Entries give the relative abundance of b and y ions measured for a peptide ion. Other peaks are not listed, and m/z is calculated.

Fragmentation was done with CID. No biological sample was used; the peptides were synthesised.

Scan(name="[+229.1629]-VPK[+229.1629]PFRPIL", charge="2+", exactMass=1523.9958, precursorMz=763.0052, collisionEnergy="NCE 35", peak_list=[(329.239, 320, "b1"), (342.239, 10, "y3"), (498.340, 20, "y4"), (514.339, 20, "b5++"), (592.389, 330, "b6++"), (598.889, 839, "y8++"), (640.916, 40, "b7++"), (697.458, 260, "b8++"), (742.461, 160, "y6"), (783.549, 70, "b3"), (1027.670, 20, "b5"), (1099.719, 10, "y7"), (1183.772, 40, "b6"), (1196.772, 999, "y8")])

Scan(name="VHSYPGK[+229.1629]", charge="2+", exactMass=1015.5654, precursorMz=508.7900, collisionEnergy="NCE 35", peak_list=[(237.135, 470, "b2"), (244.119, 40, "b4++"), (292.645, 10, "b5++"), (324.167, 150, "b3"), (347.210, 10, "y4++"), (376.276, 60, "y1"), (433.297, 30, "y2"), (459.256, 200, "y6++"), (487.230, 509, "b4"), (530.350, 999, "y3"), (584.283, 10, "b5"), (693.413, 280, "y4"), (780.445, 739, "y5")])

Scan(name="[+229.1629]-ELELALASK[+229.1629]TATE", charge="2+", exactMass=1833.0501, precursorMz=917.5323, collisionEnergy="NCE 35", peak_list=[(359.213, 280, "b1"), (421.193, 10, "y4"), (472.297, 250, "b2"), (560.824, 20, "y9++"), (601.339, 839, "b3"), (617.366, 50, "y10++"), (681.888, 20, "y11++"), (707.440, 549, "b9++"), (714.424, 709, "b4"), (738.430, 40, "y12++"), (757.963, 470, "b10++"), (778.451, 230, "y5"), (785.461, 999, "b5"), (793.482, 929, "b11++"), (844.006, 889, "b12++"), (865.483, 679, "y6"), (898.545, 470, "b6"), (936.520, 519, "y7"), (969.582, 440, "b7"), (1049.604, 460, "y8"), (1056.614, 140, "b8"), (1120.641, 420, "y9"), (1233.725, 300, "y10"), (1362.768, 130, "y11"), (1413.872, 30, "b9"), (1475.852, 150, "y12")])

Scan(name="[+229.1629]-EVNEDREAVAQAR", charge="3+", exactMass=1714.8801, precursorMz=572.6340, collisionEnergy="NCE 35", peak_list=[(175.119, 40, "y1"), (246.156, 20, "y2"), (359.213, 100, "b1"), (374.215, 30, "y3"), (445.252, 160, "y4"), (450.754, 809, "y8++"), (458.281, 100, "b2"), (486.751, 200, "b6++"), (508.268, 999, "y9++"), (544.320, 160, "y5"), (551.272, 110, "b7++"), (586.791, 80, "b8++"), (615.357, 170, "y6"), (629.810, 30, "y11++"), (636.325, 260, "b9++"), (671.844, 250, "b10++"), (679.345, 200, "y12++"), (701.367, 659, "b4"), (735.873, 539, "b11++"), (744.400, 260, "y7"), (771.391, 350, "b12++"), (816.394, 410, "b5")])

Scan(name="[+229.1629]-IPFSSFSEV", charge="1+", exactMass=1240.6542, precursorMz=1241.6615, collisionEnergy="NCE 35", peak_list=[(587.375, 60, "b3"), (655.293, 30, "y6"), (674.407, 120, "b4"), (761.440, 150, "b5"), (802.362, 10, "y7"), (899.415, 999, "y8"), (908.508, 230, "b6"), (995.540, 190, "b7"), (1124.583, 460, "b8")])

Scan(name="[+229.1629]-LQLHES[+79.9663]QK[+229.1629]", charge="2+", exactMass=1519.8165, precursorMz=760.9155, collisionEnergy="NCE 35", peak_list=[(343.254, 50, "b1"), (361.232, 20, "b4++"), (376.276, 450, "y1"), (400.691, 40, "y4++"), (425.753, 40, "b5++"), (471.313, 170, "b2"), (504.334, 220, "y2"), (525.763, 30, "y6++"), (573.281, 879, "b7++"), (584.397, 140, "b3"), (589.792, 210, "y7++"), (671.333, 240, "y3"), (721.456, 999, "b4"), (800.375, 50, "y4"), (850.498, 140, "b5"), (937.434, 60, "y5"), (1017.497, 40, "b6"), (1050.518, 50, "y6"), (1145.555, 70, "b7"), (1178.577, 100, "y7")])

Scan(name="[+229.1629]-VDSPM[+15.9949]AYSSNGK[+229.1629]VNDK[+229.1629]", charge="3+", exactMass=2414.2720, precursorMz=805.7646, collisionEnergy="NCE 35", peak_list=[(376.276, 799, "y1"), (444.266, 799, "b2"), (531.298, 200, "b3"), (704.414, 200, "y4"), (942.998, 200, "y13++"), (986.514, 799, "y14++"), (1020.509, 999, "b15++"), (1044.028, 200, "y15++"), (1061.672, 200, "y5")])

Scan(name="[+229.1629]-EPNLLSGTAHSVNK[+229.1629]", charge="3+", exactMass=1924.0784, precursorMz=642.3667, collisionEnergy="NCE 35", peak_list=[(338.713, 20, "y4++"), (359.213, 180, "b1"), (376.276, 240, "y1"), (407.243, 320, "y5++"), (442.761, 140, "y6++"), (456.266, 50, "b2"), (490.319, 589, "y2"), (493.285, 20, "y7++"), (521.796, 90, "y8++"), (565.312, 70, "y9++"), (570.308, 130, "b3"), (589.387, 659, "y3"), (621.854, 200, "y10++"), (625.341, 629, "b10++"), (668.857, 569, "b11++"), (676.419, 999, "y4"), (678.396, 100, "y11++"), (683.393, 280, "b4"), (718.391, 130, "b12++"), (735.417, 40, "y12++"), (775.412, 360, "b13++"), (783.944, 360, "y13++"), (796.477, 270, "b5"), (813.478, 340, "y5"), (883.509, 140, "b6"), (884.515, 270, "y6"), (940.530, 90, "b7"), (985.563, 20, "y7"), (1041.578, 110, "b8"), (1042.584, 90, "y8"), (1112.615, 470, "b9"), (1129.616, 50, "y9")])

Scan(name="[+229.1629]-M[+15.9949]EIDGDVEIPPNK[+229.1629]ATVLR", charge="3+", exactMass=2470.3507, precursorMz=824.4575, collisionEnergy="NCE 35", peak_list=[(612.885, 999, "y9++"), (669.427, 250, "y10++"), (734.359, 187, "b4"), (783.482, 687, "y12++"), (791.381, 125, "b5"), (869.507, 312, "y14++"), (906.408, 250, "b6"), (927.020, 62, "y15++"), (1127.710, 125, "y8"), (1134.519, 125, "b8"), (1149.127, 62, "b17++"), (1224.763, 250, "y9"), (1247.603, 125, "b9")])

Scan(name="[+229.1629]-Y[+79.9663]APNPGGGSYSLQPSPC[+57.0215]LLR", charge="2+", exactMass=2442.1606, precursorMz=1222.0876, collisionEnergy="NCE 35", peak_list=[(401.287, 10, "y3"), (473.200, 230, "b1"), (544.237, 180, "b2"), (561.318, 20, "y4"), (641.290, 50, "b3"), (658.370, 230, "y5"), (667.350, 20, "y11++"), (710.866, 30, "y12++"), (745.403, 60, "y6"), (755.333, 549, "b4"), (767.888, 20, "y14++"), (796.398, 30, "y15++"), (842.455, 999, "y7"), (844.925, 50, "y16++"), (852.385, 50, "b5"), (901.946, 30, "y17++"), (909.407, 120, "b6"), (950.473, 50, "y18++"), (966.428, 90, "b7"), (970.514, 300, "y8"), (985.991, 80, "y19++"), (1023.450, 170, "b8"), (1083.598, 160, "y9"), (1110.482, 70, "b9"), (1170.630, 270, "y10"), (1273.545, 80, "b10"), (1333.693, 100, "y11"), (1360.577, 30, "b11"), (1420.725, 180, "y12"), (1473.661, 100, "b12"), (1477.747, 110, "y13"), (1534.768, 90, "y14"), (1591.790, 30, "y15"), (1601.720, 579, "b13"), (1688.842, 599, "y16"), (1698.773, 50, "b14"), (1785.805, 30, "b15"), (1802.885, 30, "y17"), (1882.857, 70, "b16"), (1899.938, 270, "y18"), (1970.975, 110, "y19")])

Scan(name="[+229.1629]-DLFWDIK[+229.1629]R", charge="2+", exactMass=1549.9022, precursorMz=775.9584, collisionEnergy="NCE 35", peak_list=[(345.197, 110, "b1"), (458.281, 70, "b2"), (473.787, 20, "y5++"), (532.377, 40, "y2"), (547.321, 20, "y6++"), (603.863, 999, "y7++"), (605.350, 120, "b3"), (645.461, 549, "y3"), (688.903, 80, "b7++"), (760.488, 90, "y4"), (791.429, 30, "b4"), (906.456, 569, "b5"), (946.567, 80, "y5"), (1019.540, 20, "b6"), (1093.636, 70, "y6"), (1206.720, 80, "y7"), (1376.798, 80, "b7")])

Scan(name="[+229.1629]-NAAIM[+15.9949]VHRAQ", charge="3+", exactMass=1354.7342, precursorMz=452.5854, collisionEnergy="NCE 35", peak_list=[(147.076, 42, "y1"), (218.114, 42, "y2"), (256.140, 250, "y4++"), (305.675, 166, "y5++"), (374.215, 541, "y3"), (379.192, 416, "y6++"), (415.250, 166, "b2"), (435.734, 166, "y7++"), (486.287, 874, "b3"), (491.771, 125, "b7++"), (511.274, 916, "y4"), (569.821, 333, "b8++"), (599.371, 999, "b4"), (605.340, 375, "b9++"), (610.342, 708, "y5"), (746.407, 208, "b5"), (757.377, 208, "y6"), (845.475, 125, "b6")])

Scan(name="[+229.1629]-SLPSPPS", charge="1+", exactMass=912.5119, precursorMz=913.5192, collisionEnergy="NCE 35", peak_list=[(300.155, 110, "y3"), (317.202, 180, "b1"), (387.187, 10, "y4"), (430.286, 659, "b2"), (484.240, 70, "y5"), (527.339, 50, "b3"), (597.324, 100, "y6"), (614.371, 999, "b4"), (711.424, 60, "b5"), (808.477, 70, "b6")])

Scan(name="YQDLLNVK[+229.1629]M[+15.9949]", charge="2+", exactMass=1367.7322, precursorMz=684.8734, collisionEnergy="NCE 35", peak_list=[(292.129, 141, "b2"), (407.156, 247, "b3"), (425.257, 24, "y5++"), (481.799, 71, "y6++"), (520.240, 200, "b4"), (523.311, 999, "y2"), (539.312, 59, "y7++"), (602.350, 846, "b8++"), (603.342, 881, "y8++"), (622.380, 329, "y3"), (633.324, 306, "b5"), (736.422, 964, "y4"), (747.367, 82, "b6"), (846.436, 306, "b7"), (849.507, 458, "y5"), (962.591, 129, "y6"), (1077.618, 364, "y7"), (1203.693, 59, "b8")])